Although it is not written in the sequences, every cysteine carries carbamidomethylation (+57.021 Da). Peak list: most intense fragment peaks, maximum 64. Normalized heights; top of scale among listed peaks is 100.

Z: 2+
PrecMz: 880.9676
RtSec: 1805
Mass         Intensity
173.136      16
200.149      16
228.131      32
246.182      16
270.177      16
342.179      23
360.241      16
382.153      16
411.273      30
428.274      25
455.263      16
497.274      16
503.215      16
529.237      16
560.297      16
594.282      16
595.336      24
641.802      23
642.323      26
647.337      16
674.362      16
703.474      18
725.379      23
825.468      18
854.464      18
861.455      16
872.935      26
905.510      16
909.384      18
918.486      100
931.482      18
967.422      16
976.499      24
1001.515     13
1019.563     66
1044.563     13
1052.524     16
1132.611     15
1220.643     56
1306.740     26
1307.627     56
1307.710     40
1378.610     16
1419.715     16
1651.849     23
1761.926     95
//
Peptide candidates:
1) AGVNISSITGTLSENAVK, 99%
Molecular formula: C74H129N21O28
Calculated mass: 1759.9316 Da
Intensity explained: 24%
Backbone bonds with an ion: 10 of 17
Labelled peaks:
228.131 b3
246.182 y2
342.179 b4
455.263 b5
560.297 y5
647.337 y6
725.379 b8-NH3
861.455 y8
918.486 y9
1001.515 b11
1132.611 y11

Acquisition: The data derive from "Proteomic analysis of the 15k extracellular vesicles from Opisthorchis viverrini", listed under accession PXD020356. The origin of the sample is Opisthorchis viverrini. The study characterises the proteome of the larger extracellular vesicles (microvesicles pelleting at 15,000 g) released by the liver fluke Opisthorchis viverrini. Vesicles were split into surface-exposed peptides, luminal cargo and membrane-associated proteins, and each fraction was analysed by LC-MS/MS. Sample conditions: material: extracellular vesicles pelleting at 15,000 g (microvesicles); extract: EV cargo (luminal) proteins. Proteins were subjected to digestion with trypsin. MS used: TripleTOF 6600.